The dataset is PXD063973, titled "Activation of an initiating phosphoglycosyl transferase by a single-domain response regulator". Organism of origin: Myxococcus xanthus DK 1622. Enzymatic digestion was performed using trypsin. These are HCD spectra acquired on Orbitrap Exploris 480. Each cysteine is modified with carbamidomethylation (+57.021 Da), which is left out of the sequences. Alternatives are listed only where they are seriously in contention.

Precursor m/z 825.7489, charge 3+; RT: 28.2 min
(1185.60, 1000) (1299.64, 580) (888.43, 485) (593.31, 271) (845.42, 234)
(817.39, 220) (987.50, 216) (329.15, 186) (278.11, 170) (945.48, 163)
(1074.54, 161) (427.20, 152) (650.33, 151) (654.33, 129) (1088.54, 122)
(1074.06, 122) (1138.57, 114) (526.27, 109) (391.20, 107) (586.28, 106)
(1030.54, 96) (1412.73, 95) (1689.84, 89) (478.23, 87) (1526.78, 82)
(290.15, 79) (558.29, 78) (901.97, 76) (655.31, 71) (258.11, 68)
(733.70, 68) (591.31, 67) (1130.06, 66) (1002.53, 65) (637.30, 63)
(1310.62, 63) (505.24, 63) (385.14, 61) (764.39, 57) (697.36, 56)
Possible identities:
1. AQESGLSIYNINPTVAYQVHDR (firm)
Cleavages seen: 18 of 21
Source protein: Outer membrane protein P1 (MXAN_7040, Q1CWS0)
Taxon: Myxococcus xanthus
Observed mass: 2474.225 Da
Order not fixed by the main ion series: A1-Q2, G5-L6, D21-R22
Fragment matches: y2 at 290.15; y3 at 427.20; y4 at 526.27; y5 at 654.33; y6 at 817.39; y7 at 888.43; y8 at 987.50; y9 at 1088.54; y10 at 1185.60; y10^2 at 593.31; y11 at 1299.64; y11^2 at 650.33; y12 at 1412.73; y13 at 1526.78; y14 at 1689.84; y14^2 at 845.42; y15^2 at 901.97; y16^2 at 945.48; y18^2 at 1030.54; y19^2 at 1074.06; y20^2 at 1138.57; b3 at 329.15; b6 at 586.28; y20-NH3^2 at 1130.06; b7-H2O at 655.31; a6 at 558.29; internal QE at 258.11; internal YN at 278.11; internal IYN at 391.20; internal SIYN at 478.23; internal YNIN at 505.24